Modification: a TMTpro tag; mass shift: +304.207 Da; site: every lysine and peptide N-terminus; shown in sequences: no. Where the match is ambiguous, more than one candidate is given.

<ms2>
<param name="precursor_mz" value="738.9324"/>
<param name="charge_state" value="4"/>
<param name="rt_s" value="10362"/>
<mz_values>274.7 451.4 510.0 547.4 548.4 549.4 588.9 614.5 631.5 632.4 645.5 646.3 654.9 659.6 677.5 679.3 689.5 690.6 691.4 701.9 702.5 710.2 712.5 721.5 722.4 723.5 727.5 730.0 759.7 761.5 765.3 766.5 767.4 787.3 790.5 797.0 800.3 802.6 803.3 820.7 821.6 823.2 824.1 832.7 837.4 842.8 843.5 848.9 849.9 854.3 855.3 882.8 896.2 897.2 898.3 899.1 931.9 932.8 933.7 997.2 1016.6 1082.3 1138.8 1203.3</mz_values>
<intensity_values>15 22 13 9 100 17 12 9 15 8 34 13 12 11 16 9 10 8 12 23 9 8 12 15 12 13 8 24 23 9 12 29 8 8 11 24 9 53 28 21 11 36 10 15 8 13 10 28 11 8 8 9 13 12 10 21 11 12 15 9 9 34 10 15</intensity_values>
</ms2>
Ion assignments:
| m/z | ion |
|---|---|
| 451.4 | y1+ |
| 548.4 | y2+ |
| 549.4 | y2+ M+1 |
| 645.5 | b10++ |
| 677.5 | y3+ |
| 701.9 | b11++ |
| 766.5 | b12++ |
| 790.5 | y4+ |
| 823.2 | b13++ |
| 832.7 | y12++ |
| 997.2 | b16++ |
| 1082.3 | b18++ |
| 1138.8 | b19++ |
| 1203.3 | b20++ |
Proposed peptides:
  FVAAGGLQQLLEIFNSGILEPK - 90%
Chemical formula: C125[13C]14H224N28[15N]4O37 | Calculated mass: 2951.6981 Da | Precursor error: +0.8 ppm | Bonds covered: 9 of 21 | Observed mass: 2951.700 Da | Residues whose order the peaks leave open: F1-L10, F14-S16, G17-I18

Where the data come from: Sample organism: Homo sapiens. HEK293T cells were subjected to Torin1 treatment or withdrawal of single amino acids, and newly synthesized proteins were labelled with azidohomoalanine, enriched on streptavidin and quantified by TMTpro 16plex. Experimental condition: strain: HEK293T; material: cultured cells; extract: AHA-labelled newly synthesized proteins, streptavidin enrichment. Protein cleavage by trypsin. For these measurements the instrument was Orbitrap Fusion Lumos and fragmentation was done by CID. The fragment scans are low resolution (about ±0.5 m/z).